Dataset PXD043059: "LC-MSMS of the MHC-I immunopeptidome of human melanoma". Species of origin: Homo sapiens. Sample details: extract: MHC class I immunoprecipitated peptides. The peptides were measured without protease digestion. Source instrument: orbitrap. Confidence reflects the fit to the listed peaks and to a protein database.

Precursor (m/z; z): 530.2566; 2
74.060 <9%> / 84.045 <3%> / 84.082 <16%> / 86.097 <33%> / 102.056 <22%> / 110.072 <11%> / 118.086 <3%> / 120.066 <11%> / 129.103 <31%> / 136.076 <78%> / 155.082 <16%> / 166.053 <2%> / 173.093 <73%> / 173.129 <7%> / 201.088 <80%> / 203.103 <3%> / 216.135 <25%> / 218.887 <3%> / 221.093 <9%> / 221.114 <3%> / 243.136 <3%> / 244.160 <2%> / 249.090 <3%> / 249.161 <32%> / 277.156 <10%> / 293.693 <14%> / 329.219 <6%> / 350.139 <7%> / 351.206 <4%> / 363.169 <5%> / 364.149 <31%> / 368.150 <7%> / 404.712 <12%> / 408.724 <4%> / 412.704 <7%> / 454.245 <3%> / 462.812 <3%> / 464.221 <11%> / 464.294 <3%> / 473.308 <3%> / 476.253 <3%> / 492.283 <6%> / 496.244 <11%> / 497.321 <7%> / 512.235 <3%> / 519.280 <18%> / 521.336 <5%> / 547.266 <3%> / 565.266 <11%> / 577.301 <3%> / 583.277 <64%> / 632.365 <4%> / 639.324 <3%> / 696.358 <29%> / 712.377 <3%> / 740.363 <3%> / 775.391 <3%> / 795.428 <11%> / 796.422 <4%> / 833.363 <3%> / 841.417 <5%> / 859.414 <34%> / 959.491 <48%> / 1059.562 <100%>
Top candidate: AEYISKM(ox)TT (prob. 99%)
PTMs: oxidation on M7; Formula: C45H74N10O17S; Monoisotopic mass: 1058.4954 Da; Precursor mass error: +3.1 ppm; Matched intensity: 64%; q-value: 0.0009; Protein's organism: Homo sapiens
Fragment annotation: b2+ = 201.09, imm(Y) = 136.08, a2+ = 173.09, y5+ = 583.28, imm(L/I) = 86.10, internal-YI-CO = 249.16, b3+ = 364.15, y6+ = 696.36, internal-SK = 216.14, y1-H2O+ = 102.06, y5-CH4SO+ = 519.28, imm(K-NH3) = 84.08, y5-H2O+ = 565.27, y4+ = 496.24, y1+ = 120.07, internal-SKM(ox)T = 464.22, y7-CH4SO+ = 795.43, internal-YI = 277.16, imm(T) = 74.06, y3+ = 368.15, y3-H2O+ = 350.14, internal-YISK = 492.28, internal-ISK = 329.22, y7-H2O+ = 841.42, internal-SKM(ox) = 363.17, y6-CH4SO+ = 632.37, y2-H2O+ = 203.10, imm(E-H2O) = 84.05, internal-M(ox)T = 249.09, y2+ = 221.11, internal-ISKM(ox) = 476.25